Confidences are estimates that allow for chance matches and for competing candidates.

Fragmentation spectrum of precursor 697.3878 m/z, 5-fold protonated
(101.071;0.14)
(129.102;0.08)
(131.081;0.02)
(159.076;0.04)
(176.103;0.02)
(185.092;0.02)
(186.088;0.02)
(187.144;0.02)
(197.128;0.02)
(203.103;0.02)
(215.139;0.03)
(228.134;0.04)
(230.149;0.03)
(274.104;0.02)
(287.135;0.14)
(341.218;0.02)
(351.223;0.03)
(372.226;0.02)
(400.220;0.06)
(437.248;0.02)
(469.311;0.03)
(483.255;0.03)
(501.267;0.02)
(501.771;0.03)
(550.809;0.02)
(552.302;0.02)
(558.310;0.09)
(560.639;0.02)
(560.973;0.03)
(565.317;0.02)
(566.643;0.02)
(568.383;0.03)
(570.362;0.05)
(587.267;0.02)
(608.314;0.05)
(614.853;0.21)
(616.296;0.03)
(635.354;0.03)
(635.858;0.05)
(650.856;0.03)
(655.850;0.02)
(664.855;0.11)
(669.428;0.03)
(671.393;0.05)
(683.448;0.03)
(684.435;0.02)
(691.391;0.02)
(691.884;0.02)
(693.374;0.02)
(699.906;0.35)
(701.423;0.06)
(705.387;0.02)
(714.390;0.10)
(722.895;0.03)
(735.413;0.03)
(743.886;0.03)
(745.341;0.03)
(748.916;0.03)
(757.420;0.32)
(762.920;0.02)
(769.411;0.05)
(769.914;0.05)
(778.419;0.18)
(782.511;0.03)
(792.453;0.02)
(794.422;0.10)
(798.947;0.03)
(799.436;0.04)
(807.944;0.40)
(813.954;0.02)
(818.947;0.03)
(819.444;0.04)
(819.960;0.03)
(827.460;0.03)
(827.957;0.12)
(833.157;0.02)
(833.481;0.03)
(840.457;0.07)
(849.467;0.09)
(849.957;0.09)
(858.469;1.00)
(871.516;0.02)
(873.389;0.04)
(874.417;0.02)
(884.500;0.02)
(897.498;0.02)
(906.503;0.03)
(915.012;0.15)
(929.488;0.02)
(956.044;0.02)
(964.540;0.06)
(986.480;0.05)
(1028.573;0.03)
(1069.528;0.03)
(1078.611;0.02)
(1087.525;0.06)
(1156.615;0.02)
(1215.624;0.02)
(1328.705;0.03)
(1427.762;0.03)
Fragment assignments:
y5++ 351.223
y7++ 437.248
y8++ 501.771
y9++ 558.310
y10++ 614.853
y11++ 671.393
y12++ 699.906
y13++ 757.420
y14++ 807.944
y15++ 858.469
y16++ 915.012
y17++ 964.540
y18++ 1028.573
y22+++ 833.157
b2 159.076
b3 287.135
b4 400.220
b5 501.267
b6 616.296
b7 745.341
b8 873.389
b9 986.480
b10 1087.525
b11 1215.624
b11++ 608.314
b12 1328.705
b12++ 664.855
b13 1427.762
b13++ 714.390
b14++ 778.419
b15++ 827.957
b16++ 884.500
y1-H2O 129.102
y6-NH3 799.436
y12-NH3++ 691.391
y13-NH3++ 748.916
y14-H2O++ 798.947
y15-H2O++ 849.467
y15-NH3++ 849.957
y16-NH3++ 906.503
b5-H2O 483.255
b10-H2O 1069.528
b12-H2O++ 655.850
b13-H2O++ 705.387
b14-H2O++ 769.411
b14-NH3++ 769.914
b15-H2O++ 818.947
b15-NH3++ 819.444
a2 131.081
a4 372.226
TT-H2O internal 185.092
GQ internal 186.088
LT-CO internal 187.144
LT-H2O internal 197.128
TT internal 203.103
LT internal 215.139
VQ internal 228.134
TK internal 230.149
TDG internal 274.104
IVQ internal 341.218
KIVQ internal 469.311
imm. Q 101.071
Candidates, best first:
* TGQLTDEQLTKIVQVITTDGILIEGDLRREK (almost certain)
Modified residues: none; Formula: C150H260N42O52; Monoisotopic mass: 3481.8992 Da; Mass error: +1.0 ppm; Matched intensity: 82%; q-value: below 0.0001; Organism: Akkermansia muciniphila; Measured neutral mass: 3481.903 Da

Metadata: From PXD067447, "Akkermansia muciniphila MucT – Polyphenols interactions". Species: Akkermansia muciniphila ATCC BAA-835. The sample: strain: MucT (ATCC BAA-835); material: cells; medium: basal medium; treatment: vehicle control; time: 21 h. The digestion used trypsin. Peptides were fragmented with HCD and the spectra were recorded on Orbitrap Exploris 480.